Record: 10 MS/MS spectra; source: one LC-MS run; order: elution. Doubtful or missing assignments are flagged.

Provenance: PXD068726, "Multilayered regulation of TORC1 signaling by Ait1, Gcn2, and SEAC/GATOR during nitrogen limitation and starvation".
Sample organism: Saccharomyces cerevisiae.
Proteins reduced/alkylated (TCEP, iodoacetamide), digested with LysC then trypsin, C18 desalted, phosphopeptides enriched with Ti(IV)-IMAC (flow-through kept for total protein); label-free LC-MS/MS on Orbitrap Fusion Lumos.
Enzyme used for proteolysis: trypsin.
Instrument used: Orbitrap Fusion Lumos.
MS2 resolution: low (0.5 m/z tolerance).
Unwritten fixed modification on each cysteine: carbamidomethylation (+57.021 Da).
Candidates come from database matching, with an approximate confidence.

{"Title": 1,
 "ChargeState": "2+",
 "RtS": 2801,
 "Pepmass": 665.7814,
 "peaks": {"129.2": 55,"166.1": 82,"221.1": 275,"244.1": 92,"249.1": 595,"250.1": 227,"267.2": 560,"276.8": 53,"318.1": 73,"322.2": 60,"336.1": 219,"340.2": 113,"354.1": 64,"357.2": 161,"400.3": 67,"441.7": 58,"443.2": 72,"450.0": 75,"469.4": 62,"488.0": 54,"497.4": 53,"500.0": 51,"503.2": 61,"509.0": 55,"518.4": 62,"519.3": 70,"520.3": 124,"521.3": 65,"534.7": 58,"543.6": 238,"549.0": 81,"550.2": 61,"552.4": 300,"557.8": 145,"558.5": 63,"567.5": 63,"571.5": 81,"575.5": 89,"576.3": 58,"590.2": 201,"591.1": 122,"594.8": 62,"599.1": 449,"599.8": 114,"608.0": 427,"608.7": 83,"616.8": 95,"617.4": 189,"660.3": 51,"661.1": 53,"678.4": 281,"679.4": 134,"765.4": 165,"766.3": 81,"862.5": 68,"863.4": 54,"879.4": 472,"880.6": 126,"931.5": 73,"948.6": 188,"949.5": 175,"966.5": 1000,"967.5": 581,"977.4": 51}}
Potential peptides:
1. EHSNSGTYIS[+79.9663]R (85%)
2. EHSNSGT[+79.9663]YISR (10%)
Same sequence; the site is what is uncertain.
Monoisotopic mass: 1329.5351 Da
Intensity explained: 49%
Precursor neutral mass: 1329.548 Da
Assigned peaks for the first candidate: y2-H3PO4 (244.1) | b2-H2O (249.1) | b2 (267.2) | b3-H2O (336.1) | b3 (354.1) | y3-H3PO4 (357.2) | y4-H3PO4 (520.3) | y10-H3PO4++ (552.4) | precursor-H3PO4++ (616.8) | y6-H3PO4 (678.4) | y6-H3PO4 M+1 (679.4) | y7-H3PO4 (765.4) | y7-H3PO4 M+1 (766.3) | y8-H3PO4 (879.4) | y9-H3PO4 (966.5) | y9-H3PO4 M+1 (967.5) | y8 (977.4)

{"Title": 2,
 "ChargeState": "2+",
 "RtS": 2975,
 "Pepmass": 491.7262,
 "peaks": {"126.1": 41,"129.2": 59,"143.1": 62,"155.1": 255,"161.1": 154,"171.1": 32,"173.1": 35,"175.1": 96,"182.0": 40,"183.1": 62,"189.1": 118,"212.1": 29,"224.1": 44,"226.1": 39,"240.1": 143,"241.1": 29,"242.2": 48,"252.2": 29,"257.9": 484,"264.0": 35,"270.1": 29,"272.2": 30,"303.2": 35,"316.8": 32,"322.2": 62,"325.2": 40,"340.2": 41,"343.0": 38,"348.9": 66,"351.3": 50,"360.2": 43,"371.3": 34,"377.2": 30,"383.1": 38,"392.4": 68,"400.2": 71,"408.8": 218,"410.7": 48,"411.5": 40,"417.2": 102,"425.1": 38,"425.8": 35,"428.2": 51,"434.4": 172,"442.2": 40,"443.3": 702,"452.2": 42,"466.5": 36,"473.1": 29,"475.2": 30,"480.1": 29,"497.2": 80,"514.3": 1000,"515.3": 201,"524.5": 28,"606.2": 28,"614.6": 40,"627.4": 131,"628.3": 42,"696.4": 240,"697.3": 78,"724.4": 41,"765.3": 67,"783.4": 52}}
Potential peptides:
1. TSS[+79.9663]LPNQR (95%)
Monoisotopic mass: 981.4281 Da
Intensity explained: 48%
Precursor neutral mass: 981.438 Da
Assigned peaks: a2 (161.1) | b2-H2O (171.1) | y1 (175.1) | b2 (189.1) | y4++ (257.9) | y2 (303.2) | b4-H3PO4 (371.3) | y3-NH3 (400.2) | y3 (417.2) | y4-NH3 (497.2) | y4 (514.3) | y4 M+1 (515.3) | y5 (627.4) | y5 M+1 (628.3) | y6-H3PO4 (696.4) | y6-H3PO4 M+1 (697.3) | y7-H3PO4 (783.4)

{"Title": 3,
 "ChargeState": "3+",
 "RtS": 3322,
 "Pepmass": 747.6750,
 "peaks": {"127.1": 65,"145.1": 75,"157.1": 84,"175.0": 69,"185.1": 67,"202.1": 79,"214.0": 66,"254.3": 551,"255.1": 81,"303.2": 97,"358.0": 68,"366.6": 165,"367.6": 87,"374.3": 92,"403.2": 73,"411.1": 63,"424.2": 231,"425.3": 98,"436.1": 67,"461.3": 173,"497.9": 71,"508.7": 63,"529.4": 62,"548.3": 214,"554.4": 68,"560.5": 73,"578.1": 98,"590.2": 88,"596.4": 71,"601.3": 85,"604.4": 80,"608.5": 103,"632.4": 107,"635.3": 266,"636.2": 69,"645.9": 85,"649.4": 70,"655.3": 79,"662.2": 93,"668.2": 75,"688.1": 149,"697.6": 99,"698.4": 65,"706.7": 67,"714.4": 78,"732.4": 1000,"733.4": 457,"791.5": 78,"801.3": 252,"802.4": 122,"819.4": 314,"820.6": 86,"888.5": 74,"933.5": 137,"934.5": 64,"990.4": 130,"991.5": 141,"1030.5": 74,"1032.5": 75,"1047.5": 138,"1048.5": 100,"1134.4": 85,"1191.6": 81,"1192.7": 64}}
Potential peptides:
1. RPTS[+79.9663]PSISGSGSGGNSPSSSAGAR (75%)
2. RPT[+79.9663]SPSISGSGSGGNSPSSSAGAR (20%)
Same sequence; the site is what is uncertain.
Precursor neutral mass: 2240.003 Da
Assigned peaks for the first candidate: y1-H2O (157.1) | y1 (175.0) | b2 (254.3) | y3 (303.2) | y8++ (366.6) | y4 (374.3) | b4-H3PO4 (424.2) | y5 (461.3) | y6 (548.3) | b11++ (554.4) | y14++ (596.4) | b5-H2O (601.3) | y7 (635.3) | y7 M+1 (636.2) | b14-H2O++ (645.9) | b14++ (655.3) | y16++ (668.2) | y8-H2O (714.4) | y8 (732.4) | y8 M+1 (733.4) | b7-H2O or y9-H2O (801.3) | b7 or y9 (819.4) | b8-H2O (888.5) | y10 (933.5) | y11 (990.4) | y12-NH3 (1030.5) | b10-H2O (1032.5) | y12 (1047.5) | y12 M+1 (1048.5) | y13 (1134.4) | y14 (1191.6) | y14 M+1 (1192.7)

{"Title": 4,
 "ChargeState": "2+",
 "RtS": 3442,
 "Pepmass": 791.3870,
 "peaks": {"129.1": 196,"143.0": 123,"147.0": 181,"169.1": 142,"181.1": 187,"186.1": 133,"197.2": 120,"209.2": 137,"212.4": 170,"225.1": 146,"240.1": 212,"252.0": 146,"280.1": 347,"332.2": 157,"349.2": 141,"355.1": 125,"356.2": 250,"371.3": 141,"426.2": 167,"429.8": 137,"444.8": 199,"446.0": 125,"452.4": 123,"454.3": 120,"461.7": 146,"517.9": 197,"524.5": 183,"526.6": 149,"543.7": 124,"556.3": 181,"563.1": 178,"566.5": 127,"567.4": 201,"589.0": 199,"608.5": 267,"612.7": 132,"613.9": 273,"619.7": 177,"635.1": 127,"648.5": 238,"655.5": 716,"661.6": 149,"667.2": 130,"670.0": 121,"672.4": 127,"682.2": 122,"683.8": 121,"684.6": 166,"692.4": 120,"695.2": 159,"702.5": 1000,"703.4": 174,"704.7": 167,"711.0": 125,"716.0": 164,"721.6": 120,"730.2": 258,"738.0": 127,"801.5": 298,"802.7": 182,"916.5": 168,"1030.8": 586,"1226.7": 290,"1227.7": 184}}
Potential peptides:
1. SST[+79.9663]PVNDVPTTAGKK (75%)
2. S[+79.9663]STPVNDVPTTAGKK (15%)
3. SS[+79.9663]TPVNDVPTTAGKK (5%)
Same sequence; the site is what is uncertain.
Precursor neutral mass: 1580.759 Da
Assigned peaks for the first candidate: y1-H2O (129.1) | y1 or a2 (147.0) | y3 (332.2) | b4-H3PO4 (355.1) | b3 (356.2) | b5-H3PO4 (454.3) | y12++ (613.9) | y13-H3PO4++ (655.5) | y7 (702.5) | y7 M+1 (703.4) | y8 (801.5) | y9 (916.5) | y10 (1030.8) | y12 (1226.7) | y12 M+1 (1227.7)

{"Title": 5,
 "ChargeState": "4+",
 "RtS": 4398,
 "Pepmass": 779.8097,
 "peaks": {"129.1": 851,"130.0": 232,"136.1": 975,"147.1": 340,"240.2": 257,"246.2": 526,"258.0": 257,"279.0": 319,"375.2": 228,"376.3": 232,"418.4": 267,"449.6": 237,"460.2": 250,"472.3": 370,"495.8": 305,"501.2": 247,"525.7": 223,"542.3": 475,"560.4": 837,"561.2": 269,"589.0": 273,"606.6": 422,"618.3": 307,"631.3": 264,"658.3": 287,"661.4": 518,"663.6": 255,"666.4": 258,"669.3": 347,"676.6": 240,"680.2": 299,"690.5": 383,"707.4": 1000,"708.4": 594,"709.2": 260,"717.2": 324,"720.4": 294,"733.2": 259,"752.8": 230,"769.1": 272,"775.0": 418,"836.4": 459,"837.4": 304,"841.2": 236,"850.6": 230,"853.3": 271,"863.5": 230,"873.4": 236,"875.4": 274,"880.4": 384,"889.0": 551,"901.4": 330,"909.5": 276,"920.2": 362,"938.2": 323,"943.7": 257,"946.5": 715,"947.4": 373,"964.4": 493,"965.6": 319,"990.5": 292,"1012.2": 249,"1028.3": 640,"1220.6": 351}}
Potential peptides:
1. KCSPSFEQYDNDDT[+79.9663]EDDAGEDKDEVK (98%)
Monoisotopic mass: 3115.1761 Da
Intensity explained: 49%
Precursor neutral mass: 3115.210 Da
Assigned peaks: y1-H2O (129.1) | immonium Y (136.1) | y1 (147.1) | y2 (246.2) | y3 (375.2) | b3 (376.3) | y8++ (460.2) | y9++ (495.8) | b5-H2O (542.3) | b5 (560.4) | b5 M+1 (561.2) | y5 (618.3) | b6 (707.4) | b6 M+1 (708.4) | b7 (836.4) | b7 M+1 (837.4) | y21+++ (853.3) | b14-H2O++ (875.4) | y16-H3PO4++ (889.0) | y16++ (938.2) | y24+++ (943.7) | y17-H3PO4++ or b8-H2O (946.5) | b8 (964.4) | y9 (990.5) | y11 (1220.6)

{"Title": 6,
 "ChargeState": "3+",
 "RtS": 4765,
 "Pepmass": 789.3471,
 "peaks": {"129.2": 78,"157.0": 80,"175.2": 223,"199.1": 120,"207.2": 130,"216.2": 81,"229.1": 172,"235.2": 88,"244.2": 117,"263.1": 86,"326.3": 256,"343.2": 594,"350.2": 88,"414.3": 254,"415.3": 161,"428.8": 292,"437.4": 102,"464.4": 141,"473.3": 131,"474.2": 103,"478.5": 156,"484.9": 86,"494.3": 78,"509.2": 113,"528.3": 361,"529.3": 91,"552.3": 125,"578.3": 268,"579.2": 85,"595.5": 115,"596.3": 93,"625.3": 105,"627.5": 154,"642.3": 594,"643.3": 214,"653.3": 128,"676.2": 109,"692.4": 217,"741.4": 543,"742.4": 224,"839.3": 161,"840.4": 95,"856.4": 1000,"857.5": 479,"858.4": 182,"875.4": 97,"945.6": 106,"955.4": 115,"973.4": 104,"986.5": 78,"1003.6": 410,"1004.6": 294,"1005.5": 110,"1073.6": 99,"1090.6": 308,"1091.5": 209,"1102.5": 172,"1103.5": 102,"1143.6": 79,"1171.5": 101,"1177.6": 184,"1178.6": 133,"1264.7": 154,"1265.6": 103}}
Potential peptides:
1. NEQHS[+79.9663]PTVESSSFDVNNAPAR (85%)
2. NEQHSPT[+79.9663]VESSSFDVNNAPAR (15%)
Same sequence; the site is what is uncertain.
Monoisotopic mass: 2364.9972 Da
Intensity explained: 69%
Precursor neutral mass: 2365.019 Da
Assigned peaks for the first candidate: y1 (175.2) | a2 (216.2) | y2-NH3 (229.1) | b2 (244.2) | y3 (343.2) | y4 (414.3) | y8++ or b7-H2O++ (428.8) | b4 (509.2) | y5 (528.3) | y5 M+1 (529.3) | b5-H3PO4 (578.3) | b5-H3PO4 M+1 (579.2) | b10++ (595.5) | y6-NH3 (625.3) | y6 (642.3) | y6 M+1 (643.3) | b5 (676.2) | y7 (741.4) | y7 M+1 (742.4) | y8 (856.4) | y8 M+1 (857.5) | b8-H3PO4 (875.4) | b8-H2O (955.4) | b8 (973.4) | y9-NH3 (986.5) | y9 (1003.6) | y9 M+1 (1004.6) | y10 (1090.6) | b9 (1102.5) | b9 M+1 (1103.5) | b10-H2O (1171.5) | y11 (1177.6) | y11 M+1 (1178.6) | y12 (1264.7)

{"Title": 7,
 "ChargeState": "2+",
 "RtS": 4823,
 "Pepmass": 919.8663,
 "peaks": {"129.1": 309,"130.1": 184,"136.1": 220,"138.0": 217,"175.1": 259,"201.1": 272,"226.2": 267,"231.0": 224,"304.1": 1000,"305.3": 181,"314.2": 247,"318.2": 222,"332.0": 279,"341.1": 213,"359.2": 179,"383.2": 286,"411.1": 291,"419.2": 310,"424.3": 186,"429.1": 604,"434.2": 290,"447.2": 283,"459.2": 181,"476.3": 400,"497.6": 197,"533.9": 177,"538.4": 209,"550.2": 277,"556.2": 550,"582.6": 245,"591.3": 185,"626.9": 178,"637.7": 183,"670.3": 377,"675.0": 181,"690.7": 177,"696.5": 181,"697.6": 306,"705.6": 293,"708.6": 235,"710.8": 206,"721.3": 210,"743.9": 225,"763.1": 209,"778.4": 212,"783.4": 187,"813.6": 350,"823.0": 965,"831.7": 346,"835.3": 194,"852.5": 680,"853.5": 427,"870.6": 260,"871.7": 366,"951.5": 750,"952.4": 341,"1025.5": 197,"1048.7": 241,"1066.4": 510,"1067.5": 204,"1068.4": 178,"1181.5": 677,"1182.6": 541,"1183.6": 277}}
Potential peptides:
1. ESDDLDDVS[+79.9663]LNHDER (99%)
Monoisotopic mass: 1837.7003 Da
Intensity explained: 46%
Precursor neutral mass: 1837.718 Da
Assigned peaks: y1 (175.1) | y2 or a3 (304.1) | b3-H2O (314.2) | b3 (332.0) | y3 (419.2) | b4-H2O (429.1) | b4 (447.2) | y9-H3PO4++ (533.9) | y4 (556.2) | y9++ (582.6) | y10-H3PO4++ (591.3) | y5 (670.3) | b12++ (710.8) | y6 (783.4) | y7-H3PO4 (852.5) | y7-H3PO4 M+1 (853.5) | y8-H3PO4 (951.5) | y8-H3PO4 M+1 (952.4) | y9-H3PO4 (1066.4) | y9-H3PO4 M+1 (1067.5) | y10-H3PO4 (1181.5) | y10-H3PO4 M+1 (1182.6)

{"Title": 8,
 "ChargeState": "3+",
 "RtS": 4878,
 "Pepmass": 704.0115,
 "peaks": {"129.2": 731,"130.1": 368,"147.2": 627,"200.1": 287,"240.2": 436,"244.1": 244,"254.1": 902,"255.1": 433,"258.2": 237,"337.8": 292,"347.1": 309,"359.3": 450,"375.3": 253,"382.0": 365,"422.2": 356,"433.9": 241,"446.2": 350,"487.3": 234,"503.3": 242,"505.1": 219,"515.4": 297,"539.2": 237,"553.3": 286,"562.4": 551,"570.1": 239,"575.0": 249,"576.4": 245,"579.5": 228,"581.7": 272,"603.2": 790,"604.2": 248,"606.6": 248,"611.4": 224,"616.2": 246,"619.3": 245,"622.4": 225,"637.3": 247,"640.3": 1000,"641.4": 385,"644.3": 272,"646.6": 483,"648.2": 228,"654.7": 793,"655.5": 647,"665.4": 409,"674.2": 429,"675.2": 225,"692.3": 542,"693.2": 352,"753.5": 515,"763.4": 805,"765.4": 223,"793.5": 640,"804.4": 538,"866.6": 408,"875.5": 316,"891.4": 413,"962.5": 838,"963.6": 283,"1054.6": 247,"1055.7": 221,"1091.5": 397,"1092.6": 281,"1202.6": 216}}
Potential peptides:
1. RPS[+79.9663]VTAAQQESACEGVLVK (95%)
2. RPSVT[+79.9663]AAQQESACEGVLVK (5%)
Same sequence; the site is what is uncertain.
Monoisotopic mass: 2108.9926 Da
Intensity explained: 47%
Precursor neutral mass: 2109.013 Da
Assigned peaks for the first candidate: a1 or y1-H2O (129.2) | y1 (147.2) | b2 (254.1) | y5++ (258.2) | y3 (359.3) | b4-H3PO4 (422.2) | b8++ (446.2) | y5 (515.4) | b10++ (575.0) | b5-H2O (603.2) | b5-H2O M+1 (604.2) | y6 (644.3) | b7-H3PO4 (665.4) | y12++ or b6-H2O (674.2) | b6 (692.3) | b7 (763.4) | b8-H3PO4 (793.5) | y7 (804.4) | y8 (875.5) | b8 (891.4) | y9 (962.5) | y9 M+1 (963.6) | y10 (1091.5) | y10 M+1 (1092.6) | y11-NH3 (1202.6)

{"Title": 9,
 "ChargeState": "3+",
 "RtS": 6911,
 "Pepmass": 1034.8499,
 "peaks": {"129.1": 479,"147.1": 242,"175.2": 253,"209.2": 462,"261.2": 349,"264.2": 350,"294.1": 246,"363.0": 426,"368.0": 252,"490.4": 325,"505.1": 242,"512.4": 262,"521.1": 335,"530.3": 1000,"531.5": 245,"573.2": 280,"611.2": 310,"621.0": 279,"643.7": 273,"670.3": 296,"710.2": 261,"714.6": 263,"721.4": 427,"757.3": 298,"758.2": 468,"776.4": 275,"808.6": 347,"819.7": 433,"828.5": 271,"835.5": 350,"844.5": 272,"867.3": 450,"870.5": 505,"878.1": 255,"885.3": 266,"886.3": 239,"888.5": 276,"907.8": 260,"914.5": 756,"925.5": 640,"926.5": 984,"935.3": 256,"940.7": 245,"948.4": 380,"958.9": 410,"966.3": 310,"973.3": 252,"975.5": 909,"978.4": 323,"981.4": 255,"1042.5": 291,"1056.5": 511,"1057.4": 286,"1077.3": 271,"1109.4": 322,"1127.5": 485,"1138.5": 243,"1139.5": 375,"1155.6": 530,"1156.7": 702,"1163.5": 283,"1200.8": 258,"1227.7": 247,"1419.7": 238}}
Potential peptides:
1. HATQYGLNNGVPPVS[+79.9663]PYGQATINLPTANK (90%)
2. HATQYGLNNGVPPVSPY[+79.9663]GQATINLPTANK (5%)
Same sequence; the site is what is uncertain.
Monoisotopic mass: 3101.4972 Da
Intensity explained: 28%
Precursor neutral mass: 3101.528 Da
Assigned peaks for the first candidate: y1-H2O (129.1) | y1 (147.1) | b2 (209.2) | y2 (261.2) | y5-H2O (512.4) | y5 (530.3) | b15++ (808.6) | y8 (870.5) | b8 (885.3) | b9-H2O (981.4) | y10 (1042.5) | b10 (1056.5) | b10 M+1 (1057.4) | y21++ (1109.4) | b11-NH3 (1138.5) | b11 (1155.6) | y12 (1227.7)

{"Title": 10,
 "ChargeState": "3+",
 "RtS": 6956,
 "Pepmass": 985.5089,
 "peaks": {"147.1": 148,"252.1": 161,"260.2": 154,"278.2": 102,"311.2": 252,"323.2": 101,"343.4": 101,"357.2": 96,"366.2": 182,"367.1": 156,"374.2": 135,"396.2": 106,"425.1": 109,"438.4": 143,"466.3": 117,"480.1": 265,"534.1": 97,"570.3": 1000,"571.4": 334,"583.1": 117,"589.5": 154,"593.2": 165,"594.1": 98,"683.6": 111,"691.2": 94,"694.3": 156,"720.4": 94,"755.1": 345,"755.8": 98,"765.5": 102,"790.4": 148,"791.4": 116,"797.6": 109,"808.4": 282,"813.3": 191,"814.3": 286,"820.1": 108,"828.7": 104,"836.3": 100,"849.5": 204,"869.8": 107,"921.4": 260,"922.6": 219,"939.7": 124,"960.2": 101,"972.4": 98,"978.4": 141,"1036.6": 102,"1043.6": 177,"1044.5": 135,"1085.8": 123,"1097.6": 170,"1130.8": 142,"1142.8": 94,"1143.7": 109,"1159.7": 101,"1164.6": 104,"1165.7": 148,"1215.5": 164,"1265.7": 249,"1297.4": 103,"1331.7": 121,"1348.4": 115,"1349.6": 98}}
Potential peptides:
1. VEHNITNIDGATT[+79.9663]PPTAVASTTIPVNIK (70%)
2. VEHNITNIDGATTPPT[+79.9663]AVASTTIPVNIK (20%)
3. VEHNITNIDGAT[+79.9663]TPPTAVASTTIPVNIK (5%)
Same sequence; the site is what is uncertain.
Precursor neutral mass: 2953.505 Da
Assigned peaks for the first candidate: y1 (147.1) | y2 (260.2) | y3-NH3 (357.2) | b3 (366.2) | y3 (374.2) | b4 (480.1) | y5 (570.3) | y5 M+1 (571.4) | b5 (593.2) | y6 (683.6) | b6 (694.3) | y15++ (755.1) | b7-H2O (790.4) | b7 (808.4) | b8 (921.4) | y19++ (960.2) | y9 (972.4) | b9 (1036.6) | y10 (1043.6) | y10 M+1 (1044.5) | b21++ (1085.8) | y11 (1142.8) | b11 (1164.6) | b12 (1265.7) | b26++ (1348.4)